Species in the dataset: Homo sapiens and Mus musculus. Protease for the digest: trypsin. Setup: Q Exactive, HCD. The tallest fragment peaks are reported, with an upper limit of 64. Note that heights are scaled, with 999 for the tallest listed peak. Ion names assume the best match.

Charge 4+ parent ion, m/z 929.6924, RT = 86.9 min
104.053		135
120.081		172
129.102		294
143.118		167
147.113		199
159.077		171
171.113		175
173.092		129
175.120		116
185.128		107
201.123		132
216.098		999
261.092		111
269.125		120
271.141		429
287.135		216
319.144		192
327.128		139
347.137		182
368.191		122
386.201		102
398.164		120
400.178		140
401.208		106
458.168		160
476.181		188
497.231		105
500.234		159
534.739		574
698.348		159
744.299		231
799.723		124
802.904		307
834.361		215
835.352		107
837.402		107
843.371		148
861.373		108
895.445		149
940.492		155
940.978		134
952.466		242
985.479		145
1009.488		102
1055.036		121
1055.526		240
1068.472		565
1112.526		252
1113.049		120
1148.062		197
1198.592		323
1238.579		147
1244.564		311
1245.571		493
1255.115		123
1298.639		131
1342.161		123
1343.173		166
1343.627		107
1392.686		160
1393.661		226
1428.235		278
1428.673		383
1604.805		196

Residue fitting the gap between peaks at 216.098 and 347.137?
It works out to 131.039, which fits methionine (M) (residue mass 131.040).

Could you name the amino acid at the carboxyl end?
Lysine (K).

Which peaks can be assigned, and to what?
147.11 [y1 +K]; 834.36 [y7]; 1068.47 [y9 +PH]; 534.74 [y9++]; 1238.58 [y11 +GL]; 1604.81 [y15]; 802.90 [y15++]; 940.49 [y17++ +FK]; 1055.04 [y19++ +ND]; 1112.53 [y20++ +D]; 1148.06 [y21++ +A]; 1198.59 [y22++ +T]; 1255.12 [y23++ +L]; 1298.64 [y24++ +S]; 1342.16 [y25++ +S]; 1392.69 [y26++ +T]; 952.47 [y27+++ +A]; 985.48 [y28+++ +V]; 159.08 [b2 +TG]; 216.10 [b3 +G]; 347.14 [b4 +M]; 476.18 [b5 +E]; 861.37 [b10]; 129.10 [y1-H2O]; 458.17 [b5-H2O]; 744.30 [b9-H2O]; 843.37 [b10-H2O]; 319.14 [a4]; 143.12 [internal AV-CO]; 171.11 [internal AV]; 173.09 [internal TA]; 201.12 [internal SL]; 261.09 [internal ME]; 287.14 [internal GGTA]; 104.05 [M immonium]; 120.08 [F immonium]

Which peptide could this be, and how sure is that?
1. TGGMEGGTAVATSSLTADNDFKPVGIGLPHSENNQDK 99%